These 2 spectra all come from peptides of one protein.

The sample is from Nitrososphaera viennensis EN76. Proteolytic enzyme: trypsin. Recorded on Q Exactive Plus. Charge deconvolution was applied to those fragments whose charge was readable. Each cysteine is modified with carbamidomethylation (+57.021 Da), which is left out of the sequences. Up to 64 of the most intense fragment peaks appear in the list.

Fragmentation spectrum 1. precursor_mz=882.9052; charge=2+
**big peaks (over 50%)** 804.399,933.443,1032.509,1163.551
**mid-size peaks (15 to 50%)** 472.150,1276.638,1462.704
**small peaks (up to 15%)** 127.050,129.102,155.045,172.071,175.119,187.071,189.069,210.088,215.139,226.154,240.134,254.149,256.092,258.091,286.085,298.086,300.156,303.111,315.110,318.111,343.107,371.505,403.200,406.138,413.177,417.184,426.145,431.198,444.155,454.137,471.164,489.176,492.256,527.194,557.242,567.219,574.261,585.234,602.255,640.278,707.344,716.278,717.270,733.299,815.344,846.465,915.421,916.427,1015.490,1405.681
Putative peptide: GNMGEIMVEPSQGPYR - 98%
Marked peaks: 155.045 -> b2-NH3; 172.071 -> b2; 175.119 -> y1; 187.071 -> internal-GE; 189.069 -> internal-MG; 286.085 -> b3-NH3; 300.156 -> internal-GEI; 303.111 -> b3; 318.111 -> internal-MGE; 343.107 -> b4-NH3; 431.198 -> internal-MGEI; 471.164 -> b5-H2O; 472.150 -> b5-NH3; 489.176 -> b5; 492.256 -> y4; 574.261 -> a6; 585.234 -> b6-NH3; 602.255 -> b6; 707.344 -> y6; 716.278 -> b7-NH3; 733.299 -> b7; 804.399 -> y7; 815.344 -> b8-NH3; 933.443 -> y8; 1015.490 -> y9-NH3; 1032.509 -> y9; 1163.551 -> y10; 1276.638 -> y11; 1405.681 -> y12; 1462.704 -> y13

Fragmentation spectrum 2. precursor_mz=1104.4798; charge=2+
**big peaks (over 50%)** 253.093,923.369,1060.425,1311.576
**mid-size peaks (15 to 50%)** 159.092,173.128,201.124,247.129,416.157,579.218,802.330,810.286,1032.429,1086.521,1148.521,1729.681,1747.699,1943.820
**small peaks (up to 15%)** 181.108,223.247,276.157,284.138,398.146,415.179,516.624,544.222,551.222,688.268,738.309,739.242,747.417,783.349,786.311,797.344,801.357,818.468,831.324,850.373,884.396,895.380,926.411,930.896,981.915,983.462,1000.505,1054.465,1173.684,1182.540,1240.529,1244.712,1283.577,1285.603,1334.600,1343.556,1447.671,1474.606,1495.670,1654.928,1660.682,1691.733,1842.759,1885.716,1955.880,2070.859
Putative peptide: HDYYCALHPWMEGSLTVE - 99%
Marked peaks: 159.092 -> immonium W; 173.128 -> internal-SL-CO; 201.124 -> internal-SL; 247.129 -> y2; 253.093 -> b2; 284.138 -> internal-PW; 398.146 -> b3-H2O; 415.179 -> internal-PWM; 416.157 -> b3; 544.222 -> internal-PWME; 551.222 -> a4; 579.218 -> b4; 739.242 -> b5; 802.330 -> b12²⁺; 810.286 -> b6; 895.380 -> a7; 923.369 -> b7; 930.896 -> b15²⁺; 1032.429 -> a8; 1060.425 -> b8; 1148.521 -> y10; 1285.603 -> y11; 1343.556 -> b10; 1474.606 -> b11; 1660.682 -> b13; 1729.681 -> b14-H2O; 1747.699 -> b14; 1842.759 -> b15-H2O; 1943.820 -> b16-H2O; 1955.880 -> y16; 2070.859 -> y17

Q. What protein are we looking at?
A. Copper-containing nitrite reductase (aniA, A0A060HSA2).

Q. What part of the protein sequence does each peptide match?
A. GNMGEIMVEPSQGPYR (310-325), HDYYCALHPWMEGSLTVE (441-458).

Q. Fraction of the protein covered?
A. Coverage: 34 of 458 residues, 7%.